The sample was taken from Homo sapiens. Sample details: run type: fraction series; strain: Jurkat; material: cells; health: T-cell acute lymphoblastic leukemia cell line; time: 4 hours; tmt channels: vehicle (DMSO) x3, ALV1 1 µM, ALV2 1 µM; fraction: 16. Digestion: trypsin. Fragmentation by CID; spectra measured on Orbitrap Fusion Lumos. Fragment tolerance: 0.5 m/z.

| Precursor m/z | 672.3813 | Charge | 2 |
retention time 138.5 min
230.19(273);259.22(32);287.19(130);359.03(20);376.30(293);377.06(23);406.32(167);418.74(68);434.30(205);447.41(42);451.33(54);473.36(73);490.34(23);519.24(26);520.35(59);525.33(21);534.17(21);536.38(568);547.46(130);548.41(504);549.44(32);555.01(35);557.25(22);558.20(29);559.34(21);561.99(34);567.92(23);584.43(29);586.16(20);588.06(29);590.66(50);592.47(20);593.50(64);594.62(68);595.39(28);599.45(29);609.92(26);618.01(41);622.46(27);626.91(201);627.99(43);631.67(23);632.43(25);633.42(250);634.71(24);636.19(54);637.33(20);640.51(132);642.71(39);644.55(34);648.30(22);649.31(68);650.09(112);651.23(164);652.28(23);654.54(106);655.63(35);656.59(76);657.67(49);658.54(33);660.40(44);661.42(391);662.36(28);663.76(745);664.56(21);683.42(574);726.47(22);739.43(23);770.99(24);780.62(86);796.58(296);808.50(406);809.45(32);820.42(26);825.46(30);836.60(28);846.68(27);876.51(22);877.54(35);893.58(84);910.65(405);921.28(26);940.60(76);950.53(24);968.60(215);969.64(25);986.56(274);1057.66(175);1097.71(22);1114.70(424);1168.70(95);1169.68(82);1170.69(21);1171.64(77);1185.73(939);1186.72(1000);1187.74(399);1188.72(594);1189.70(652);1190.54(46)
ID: (tmt)-GFNLFC(cam)K(tmt)
Confidence: 0.99
Mods: a TMT 6/10/11-plex tag on the N-terminus, carbamidomethylation on C6 and a TMT 6/10/11-plex tag on K7; Monoisotopic mass: 1342.7473 Da; Intensity explained: 43%; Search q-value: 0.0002; Order not fixed by the main ion series: none
Marked peaks:
a1+: 259.22
b1+: 287.19
y1+: 376.30
a2+: 406.32
b2+: 434.30
a3+: 520.35
y2+: 536.38
b3+: 548.41
b3+ iso1: 549.44
a4+: 633.42
b4+: 661.42
b4+ iso1: 662.36
precursor-H2O++: 663.76
y3+: 683.42
y4+: 796.58
b5+: 808.50
b5+ iso1: 809.45
y5-NH3+: 893.58
y5+: 910.65
a6+: 940.60
b6-H2O+: 950.53
b6+: 968.60
b6+ iso1: 969.64
y6+: 1057.66